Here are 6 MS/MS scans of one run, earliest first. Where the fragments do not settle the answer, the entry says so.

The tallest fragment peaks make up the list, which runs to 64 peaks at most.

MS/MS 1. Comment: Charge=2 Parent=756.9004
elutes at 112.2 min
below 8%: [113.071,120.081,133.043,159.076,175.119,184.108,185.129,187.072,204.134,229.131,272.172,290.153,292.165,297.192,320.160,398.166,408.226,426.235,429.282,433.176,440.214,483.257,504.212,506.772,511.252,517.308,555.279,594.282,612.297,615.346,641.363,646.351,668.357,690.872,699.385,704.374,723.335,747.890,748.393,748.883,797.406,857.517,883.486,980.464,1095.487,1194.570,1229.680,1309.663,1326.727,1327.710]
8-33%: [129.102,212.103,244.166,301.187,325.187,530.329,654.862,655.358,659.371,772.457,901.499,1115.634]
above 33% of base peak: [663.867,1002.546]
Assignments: nothing assigned
Proposed peptide: no reliable match

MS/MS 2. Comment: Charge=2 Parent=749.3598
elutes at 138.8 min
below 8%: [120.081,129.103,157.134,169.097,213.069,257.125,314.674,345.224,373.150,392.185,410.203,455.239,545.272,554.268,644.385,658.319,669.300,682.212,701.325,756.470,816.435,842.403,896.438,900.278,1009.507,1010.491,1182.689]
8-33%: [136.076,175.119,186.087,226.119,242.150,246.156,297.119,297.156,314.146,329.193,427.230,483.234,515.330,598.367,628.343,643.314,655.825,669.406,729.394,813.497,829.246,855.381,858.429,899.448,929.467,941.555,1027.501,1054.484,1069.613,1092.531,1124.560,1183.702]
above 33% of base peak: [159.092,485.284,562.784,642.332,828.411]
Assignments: y7+ (642.332) | y11++ (562.784) | immonium W (159.092) | y8+ (828.411) | y11+ (1124.560) | y9+ (899.448) | int. PAG (226.119) | int. AGQG (314.146) | int. PQA (297.156) | y1+ (175.119) | int. WPQA (483.234) | y12++ (655.825) | b7+ (855.381) | y10+ (1027.501) | b3+ (373.150) | b6+ (669.300) | y11-NH3++ (554.268) | int. AGQ (257.125)
Proposed peptide: GEWPQAWPAGQGGR with an M+1 precursor (0.99)

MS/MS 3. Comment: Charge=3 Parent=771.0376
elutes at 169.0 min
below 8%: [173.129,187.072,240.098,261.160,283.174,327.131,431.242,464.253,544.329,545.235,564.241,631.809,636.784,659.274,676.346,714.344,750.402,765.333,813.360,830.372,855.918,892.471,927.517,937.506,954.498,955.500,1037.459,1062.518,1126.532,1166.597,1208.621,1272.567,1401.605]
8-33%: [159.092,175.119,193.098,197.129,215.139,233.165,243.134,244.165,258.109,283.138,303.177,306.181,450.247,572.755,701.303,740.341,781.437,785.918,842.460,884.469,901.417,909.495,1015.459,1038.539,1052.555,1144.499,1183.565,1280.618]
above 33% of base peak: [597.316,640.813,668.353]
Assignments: y5+ (668.353) | y4+ (597.316) | y6+ (781.437) | y7+ (909.495) | immonium W (159.092) | y8+ (1038.539) | y3+ (450.247) | b10+ (1144.499) | y1+ (175.119) | b9+ (1015.459) | b12++ (701.303) | b10++ (572.755) | int. EQ (258.109) | y2+ (303.177) | b8+ (901.417) | y9+ (1166.597) | y7-NH3+ (892.471) | int. EQ-H2O (240.098) | b13++ (765.333) | b12+ (1401.605) | b11+ (1272.567) | b11++ (636.784) | int. DA (187.072) | b10-NH3++ (564.241) | b7-NH3+ (813.360) | y18++ (1062.518)
Proposed peptide: WSGLRDDANEQEQLAFFQR with an M+1 precursor (0.99)

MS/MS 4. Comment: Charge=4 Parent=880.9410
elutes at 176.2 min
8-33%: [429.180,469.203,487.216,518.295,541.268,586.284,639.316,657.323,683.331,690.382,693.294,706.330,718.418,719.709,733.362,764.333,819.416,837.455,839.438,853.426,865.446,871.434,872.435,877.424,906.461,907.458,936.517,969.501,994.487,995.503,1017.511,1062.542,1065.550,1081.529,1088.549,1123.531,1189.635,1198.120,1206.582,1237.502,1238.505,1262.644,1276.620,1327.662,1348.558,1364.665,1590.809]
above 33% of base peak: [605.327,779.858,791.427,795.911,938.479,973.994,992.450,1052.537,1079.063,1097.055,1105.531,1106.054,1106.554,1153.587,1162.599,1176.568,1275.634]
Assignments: y10-H2O+ (1176.568) | y30+++ (1106.554) | b21-H2O++ (1097.055) | y5+ (605.327) | b22-H2O++ (1153.587) | y9-H2O+ (1105.531) | b21++ (1106.054) | b22++ (1162.599) | b23++ (1198.120) | y6+ (718.418) | b9+ (936.517) | y7+ (865.446) | y4+ (518.295) | y8+ (994.487) | b8+ (837.455) | y9+ (1123.531) | b20++ (1062.542) | b24++ (1262.644) | b18++ (969.501)
Proposed peptide: TVATVDHIVPTTSQSRPFADSLAEEM[+15.9949]LSTLER with an M+3 precursor (0.90)

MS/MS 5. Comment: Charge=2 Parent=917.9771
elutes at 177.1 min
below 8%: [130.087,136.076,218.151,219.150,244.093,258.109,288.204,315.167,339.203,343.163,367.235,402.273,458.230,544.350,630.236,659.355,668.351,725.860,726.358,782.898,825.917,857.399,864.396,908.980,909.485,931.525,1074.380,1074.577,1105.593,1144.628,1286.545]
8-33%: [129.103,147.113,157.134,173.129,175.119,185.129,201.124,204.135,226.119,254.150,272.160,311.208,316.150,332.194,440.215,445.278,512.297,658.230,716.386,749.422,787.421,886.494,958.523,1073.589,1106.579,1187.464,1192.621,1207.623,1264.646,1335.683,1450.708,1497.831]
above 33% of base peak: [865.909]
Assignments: nothing assigned
Proposed peptide: no reliable match

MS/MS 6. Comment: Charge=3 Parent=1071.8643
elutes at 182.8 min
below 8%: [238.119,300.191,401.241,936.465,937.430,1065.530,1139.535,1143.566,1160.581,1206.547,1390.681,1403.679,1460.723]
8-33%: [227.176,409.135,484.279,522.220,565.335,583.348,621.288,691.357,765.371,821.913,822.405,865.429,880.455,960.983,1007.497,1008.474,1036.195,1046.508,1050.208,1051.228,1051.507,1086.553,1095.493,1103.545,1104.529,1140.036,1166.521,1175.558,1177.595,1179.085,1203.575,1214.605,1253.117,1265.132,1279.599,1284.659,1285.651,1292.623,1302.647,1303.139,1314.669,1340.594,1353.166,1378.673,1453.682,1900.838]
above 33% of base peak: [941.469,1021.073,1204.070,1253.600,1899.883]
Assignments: b13+ (1292.623) | b26-NH3++ (1253.117) | y11+ (1166.521) | y7+ (822.405) | y13+ (1340.594) | y14+ (1453.682) | y10+ (1095.493) | b17-H2O++ (821.913) | b12+ (1177.595) | b16-H2O++ (765.371) | y25++ (1285.651) | y6+ (691.357) | b18++ (880.455) | b10+ (1007.497) | y9+ (1008.474) | b11-H2O+ (1046.508) | y19++ (960.983) | y22++ (1103.545) | y8+ (937.430) | b15+ (1460.723) | prec-H2O+++ (1065.530) | b12-NH3+ (1160.581) | int. SLV (300.191)
Proposed peptide: SAVANAEHNLGLDPASLVISSASADMGPSM[+15.9949]KR with an M+1 precursor (0.85)

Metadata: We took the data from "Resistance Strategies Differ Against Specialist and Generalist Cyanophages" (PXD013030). Experimental condition: organism: Synechococcus; treatment: cyanophage infection. Proteolysis was carried out with trypsin. Precursors were fragmented using HCD; instrument: Q Exactive.